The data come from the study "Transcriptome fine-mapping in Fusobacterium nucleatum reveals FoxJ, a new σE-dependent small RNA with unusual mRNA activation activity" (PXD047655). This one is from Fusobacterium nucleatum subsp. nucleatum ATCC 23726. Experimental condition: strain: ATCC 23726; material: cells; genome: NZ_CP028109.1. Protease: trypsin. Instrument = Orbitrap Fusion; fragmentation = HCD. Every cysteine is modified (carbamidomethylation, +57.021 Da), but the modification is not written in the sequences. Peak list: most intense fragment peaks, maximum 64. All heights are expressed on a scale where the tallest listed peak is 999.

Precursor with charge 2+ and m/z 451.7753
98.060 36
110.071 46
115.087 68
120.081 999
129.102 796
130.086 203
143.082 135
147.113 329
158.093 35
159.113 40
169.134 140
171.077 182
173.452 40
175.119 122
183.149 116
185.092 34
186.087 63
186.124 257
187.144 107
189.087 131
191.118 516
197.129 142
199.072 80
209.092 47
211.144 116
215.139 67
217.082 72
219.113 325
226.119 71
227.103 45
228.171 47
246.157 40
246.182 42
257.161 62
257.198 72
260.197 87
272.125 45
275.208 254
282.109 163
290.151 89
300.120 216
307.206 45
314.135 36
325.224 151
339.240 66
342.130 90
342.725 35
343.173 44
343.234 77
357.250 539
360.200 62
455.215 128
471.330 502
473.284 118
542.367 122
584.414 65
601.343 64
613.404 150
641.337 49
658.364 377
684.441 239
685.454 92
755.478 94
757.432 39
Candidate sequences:
1) FAAAGKPLK | 99%
PTMs: none; Theoretical neutral mass: 901.5385 Da; Precursor error: -2.8 ppm; Matched intensity: 49%; Protein match: Pyruvate synthase (nifJ, D5RDA3); Protein positions: 1026-1034; Observed mass: 901.536 Da; Residues whose order the peaks leave open: G5-K6
What each peak is: 120.081 is F immonium | 129.102 is y1-H2O+ | 130.086 is y1-NH3+ | 147.113 is y1+ | 191.118 is a2+ | 219.113 is b2+ | 257.161 is internal AGK | 260.197 is y2+ | 290.151 is b3+ | 307.206 is y6++ | 339.240 is y3-H2O+ | 342.725 is y7++ | 343.173 is b4-H2O+ | 357.250 is y3+ | 542.367 is y5+ | 613.404 is y6+ | 684.441 is y7+ | 755.478 is y8+